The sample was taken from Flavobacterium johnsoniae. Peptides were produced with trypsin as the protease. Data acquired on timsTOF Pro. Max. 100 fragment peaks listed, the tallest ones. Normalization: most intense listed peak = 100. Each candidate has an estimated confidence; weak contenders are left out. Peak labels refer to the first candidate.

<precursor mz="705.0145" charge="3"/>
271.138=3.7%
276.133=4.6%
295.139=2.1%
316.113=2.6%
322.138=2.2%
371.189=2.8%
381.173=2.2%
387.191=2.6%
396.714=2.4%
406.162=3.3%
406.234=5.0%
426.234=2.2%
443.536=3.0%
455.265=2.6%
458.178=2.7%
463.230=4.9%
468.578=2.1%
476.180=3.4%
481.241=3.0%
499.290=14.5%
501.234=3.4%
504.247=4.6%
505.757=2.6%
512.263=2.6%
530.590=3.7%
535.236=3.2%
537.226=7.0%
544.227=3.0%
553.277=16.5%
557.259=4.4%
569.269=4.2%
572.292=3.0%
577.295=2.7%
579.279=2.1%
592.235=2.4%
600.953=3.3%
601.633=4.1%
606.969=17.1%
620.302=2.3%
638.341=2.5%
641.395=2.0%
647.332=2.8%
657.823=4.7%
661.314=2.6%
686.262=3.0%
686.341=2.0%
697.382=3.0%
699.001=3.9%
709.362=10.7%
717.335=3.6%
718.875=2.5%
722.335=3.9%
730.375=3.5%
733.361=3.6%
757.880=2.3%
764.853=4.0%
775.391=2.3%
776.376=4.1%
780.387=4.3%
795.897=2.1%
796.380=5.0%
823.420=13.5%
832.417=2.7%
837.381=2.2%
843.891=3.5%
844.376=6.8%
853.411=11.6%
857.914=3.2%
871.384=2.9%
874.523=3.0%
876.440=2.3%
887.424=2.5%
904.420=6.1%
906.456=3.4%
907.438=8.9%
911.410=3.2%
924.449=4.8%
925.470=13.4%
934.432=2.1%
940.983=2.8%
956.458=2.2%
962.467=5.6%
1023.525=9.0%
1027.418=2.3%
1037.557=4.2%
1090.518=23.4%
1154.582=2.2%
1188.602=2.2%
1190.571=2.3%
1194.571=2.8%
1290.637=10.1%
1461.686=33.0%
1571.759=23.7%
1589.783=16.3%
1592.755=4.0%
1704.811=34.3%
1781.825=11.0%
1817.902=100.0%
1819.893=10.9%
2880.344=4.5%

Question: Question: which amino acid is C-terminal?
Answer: K = lysine.

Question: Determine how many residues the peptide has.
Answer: 19 residues in total.

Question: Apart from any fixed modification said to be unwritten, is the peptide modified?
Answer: Yes. Modification list: carbamidomethylation on C17.

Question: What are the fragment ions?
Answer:
y4	553.277
y6	709.362
y7	823.420
y8	924.449
y9	1023.525
y9(2+)	512.263
b5	499.290
b7	775.391
b9(2+)	481.241
b10	1090.518
b12	1290.637
b14	1461.686
b17(2+)	934.432
y8-18	906.456
y8-17	907.438
y12-17(2+)	661.314
y16-17	1781.825
b8-17	887.424
b14-18(2+)	722.335
parent-18(3+)	699.001
internal NGV	271.138
internal EEG	316.113
internal FEE	406.162

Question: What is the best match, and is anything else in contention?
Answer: KGEAIFEEGEVTNGVFC(cam)VK, 99%

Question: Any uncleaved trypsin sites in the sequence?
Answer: No cut occurred after K1, so the count is 1.

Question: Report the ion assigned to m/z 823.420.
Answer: m/z 823.420 = y7; the last 7 residues (NGVFCVK), charge 1+.